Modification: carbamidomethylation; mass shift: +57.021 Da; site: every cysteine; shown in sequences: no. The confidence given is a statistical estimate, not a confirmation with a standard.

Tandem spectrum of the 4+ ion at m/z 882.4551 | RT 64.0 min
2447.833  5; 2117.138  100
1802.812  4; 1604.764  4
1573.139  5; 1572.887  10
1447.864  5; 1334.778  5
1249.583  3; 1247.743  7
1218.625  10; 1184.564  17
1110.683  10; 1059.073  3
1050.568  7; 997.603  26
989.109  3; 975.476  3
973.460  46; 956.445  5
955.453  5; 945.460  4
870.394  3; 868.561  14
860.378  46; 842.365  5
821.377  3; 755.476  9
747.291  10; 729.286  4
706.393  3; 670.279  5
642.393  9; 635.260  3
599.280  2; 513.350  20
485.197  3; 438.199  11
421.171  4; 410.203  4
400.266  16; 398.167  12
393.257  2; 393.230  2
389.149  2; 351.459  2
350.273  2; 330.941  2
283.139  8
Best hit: LPQGDSFDIPNPEPGQGQSDISHLEILELPKR (prob. 0.90)
Modifications: none
Formula: C155H244N42O52
Theoretical neutral mass: 3525.7740 Da
Precursor error: +4.9 ppm
Bond coverage: 14 of 31
From protein: Ubiquitin carboxyl-terminal hydrolase (G4LXM5)
Location: 116-147
Fragment annotation:
2447.833  5 <unassigned>; 2117.138  100 <y19>
1802.812  4 <unassigned>; 1604.764  4 <unassigned>
1573.139  5 <unassigned>; 1572.887  10 <unassigned>
1447.864  5 <y12>; 1334.778  5 <y11>
1249.583  3 <unassigned>; 1247.743  7 <y10>
1218.625  10 <unassigned>; 1184.564  17 <b11>
1110.683  10 <y9>; 1059.073  3 <y19^2>
1050.568  7 <unassigned>; 997.603  26 <y8>
989.109  3 <unassigned>; 975.476  3 <unassigned>
973.460  46 <b9>; 956.445  5 <unassigned>
955.453  5 <b9-H2O>; 945.460  4 <unassigned>
870.394  3 <unassigned>; 868.561  14 <y7>
860.378  46 <b8>; 842.365  5 <b8-H2O>
821.377  3 <unassigned>; 755.476  9 <y6>
747.291  10 <unassigned>; 729.286  4 <unassigned>
706.393  3 <unassigned>; 670.279  5 <unassigned>
642.393  9 <y5>; 635.260  3 <unassigned>
599.280  2 <unassigned>; 513.350  20 <y4>
485.197  3 <internal-PQGDS>; 438.199  11 <internal-PNPE>
421.171  4 <unassigned>; 410.203  4 <unassigned>
400.266  16 <y3>; 398.167  12 <internal-PQGD>
393.257  2 <unassigned>; 393.230  2 <unassigned>
389.149  2 <unassigned>; 351.459  2 <unassigned>
350.273  2 <unassigned>; 330.941  2 <unassigned>
283.139  8 <internal-PQG>

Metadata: The sample originates from Schistosoma mansoni. Conditions of this sample: material: esophageal fragment; time: adult, 45 days after mouse infection. The protease here was trypsin.